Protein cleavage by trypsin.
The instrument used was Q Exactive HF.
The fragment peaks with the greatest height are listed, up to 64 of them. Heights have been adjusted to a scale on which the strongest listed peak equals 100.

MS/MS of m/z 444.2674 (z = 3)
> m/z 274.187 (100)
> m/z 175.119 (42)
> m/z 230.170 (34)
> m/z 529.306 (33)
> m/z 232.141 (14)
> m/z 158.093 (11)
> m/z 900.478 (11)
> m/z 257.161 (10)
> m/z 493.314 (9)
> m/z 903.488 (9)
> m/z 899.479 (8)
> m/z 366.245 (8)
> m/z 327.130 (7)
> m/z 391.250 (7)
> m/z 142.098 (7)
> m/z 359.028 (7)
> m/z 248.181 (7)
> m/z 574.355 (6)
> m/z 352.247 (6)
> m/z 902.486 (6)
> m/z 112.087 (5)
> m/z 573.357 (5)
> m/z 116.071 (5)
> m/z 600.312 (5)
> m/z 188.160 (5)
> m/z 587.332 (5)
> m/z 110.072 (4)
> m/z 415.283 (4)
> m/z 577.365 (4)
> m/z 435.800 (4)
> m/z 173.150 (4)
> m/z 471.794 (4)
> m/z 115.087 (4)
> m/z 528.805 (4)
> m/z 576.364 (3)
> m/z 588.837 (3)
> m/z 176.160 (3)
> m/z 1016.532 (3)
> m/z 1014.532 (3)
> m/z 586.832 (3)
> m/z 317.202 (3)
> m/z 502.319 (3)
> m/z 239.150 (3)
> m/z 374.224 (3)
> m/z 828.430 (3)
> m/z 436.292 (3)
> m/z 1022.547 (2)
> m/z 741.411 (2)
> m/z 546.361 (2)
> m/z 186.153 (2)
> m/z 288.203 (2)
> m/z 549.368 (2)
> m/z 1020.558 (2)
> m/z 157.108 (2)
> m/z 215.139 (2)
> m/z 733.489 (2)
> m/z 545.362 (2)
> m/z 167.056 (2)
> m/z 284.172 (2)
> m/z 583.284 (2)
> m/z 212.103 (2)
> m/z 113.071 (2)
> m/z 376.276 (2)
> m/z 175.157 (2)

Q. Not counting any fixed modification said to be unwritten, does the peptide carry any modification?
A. Yes, modified as follows: a TMT 6/10/11-plex tag on the N-terminus and a TMT 6/10/11-plex tag on K3.

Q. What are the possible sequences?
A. [+229.1629]-SGK[+229.1629]PGGDVR (high)

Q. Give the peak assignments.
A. 112.087 (imm. R-NH3), 157.108 (y1-H2O), 158.093 (y1-NH3), 175.119 (y1), 212.103 (int PGG), 230.170 (intact tag), 257.161 (y2-NH3), 274.187 (y2), 317.202 (b1), 327.130 (int PGGD), 366.245 (b3 2+), 374.224 (b2), 471.794 (b6 2+), 529.306 (b7 2+), 583.284 (y6-NH3), 600.312 (y6)